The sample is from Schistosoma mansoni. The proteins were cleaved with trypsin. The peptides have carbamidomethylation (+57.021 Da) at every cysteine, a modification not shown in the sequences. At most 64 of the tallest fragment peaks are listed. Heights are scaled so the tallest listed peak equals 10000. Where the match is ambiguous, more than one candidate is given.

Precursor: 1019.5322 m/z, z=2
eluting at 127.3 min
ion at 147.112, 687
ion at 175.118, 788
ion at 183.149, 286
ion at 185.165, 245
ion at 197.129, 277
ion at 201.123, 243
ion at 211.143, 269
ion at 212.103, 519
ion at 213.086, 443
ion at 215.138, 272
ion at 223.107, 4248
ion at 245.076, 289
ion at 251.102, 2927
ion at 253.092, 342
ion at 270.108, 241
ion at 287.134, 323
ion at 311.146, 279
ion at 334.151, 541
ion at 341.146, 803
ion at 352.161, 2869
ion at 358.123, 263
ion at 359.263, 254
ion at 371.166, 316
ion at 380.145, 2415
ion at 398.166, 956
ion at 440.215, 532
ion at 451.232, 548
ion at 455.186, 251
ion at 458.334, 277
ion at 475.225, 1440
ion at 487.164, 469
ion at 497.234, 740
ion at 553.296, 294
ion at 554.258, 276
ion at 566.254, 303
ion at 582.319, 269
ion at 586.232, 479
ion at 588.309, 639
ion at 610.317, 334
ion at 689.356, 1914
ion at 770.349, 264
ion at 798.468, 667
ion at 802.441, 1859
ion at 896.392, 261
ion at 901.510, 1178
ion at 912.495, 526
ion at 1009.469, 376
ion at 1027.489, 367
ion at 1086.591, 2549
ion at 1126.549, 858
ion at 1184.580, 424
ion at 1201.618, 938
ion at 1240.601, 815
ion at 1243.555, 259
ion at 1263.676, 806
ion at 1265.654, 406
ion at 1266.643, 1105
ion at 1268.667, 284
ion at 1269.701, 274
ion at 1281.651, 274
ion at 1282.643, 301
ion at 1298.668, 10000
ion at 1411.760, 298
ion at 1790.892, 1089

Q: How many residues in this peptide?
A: 19 residues in total.

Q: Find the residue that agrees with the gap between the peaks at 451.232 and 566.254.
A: The two peaks differ by 115.022; this matches asparagine (N) with deamidation, residue mass 115.027.

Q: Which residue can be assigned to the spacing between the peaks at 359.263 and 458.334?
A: A residue mass of 99.068, that of valine (V), matches the observed gap of 99.071.

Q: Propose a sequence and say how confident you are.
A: VDHVN[+0.9840]GFGSIVNPNEVLVK
Certainty: 98%

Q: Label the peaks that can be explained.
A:
* 147.112 = y1
* 334.151 = b3-H2O
* 352.161 = b3
* 359.263 = y3
* 451.232 = b4
* 458.334 = y4
* 566.254 = b5
* 770.349 = b7
* 798.468 = y7
* 896.392 = b9-H2O
* 912.495 = y17 2+
* 1009.469 = b10-H2O
* 1027.489 = b10
* 1126.549 = b11
* 1240.601 = b12

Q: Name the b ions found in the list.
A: b3, b4, b5, b7, b10, b11 and b12.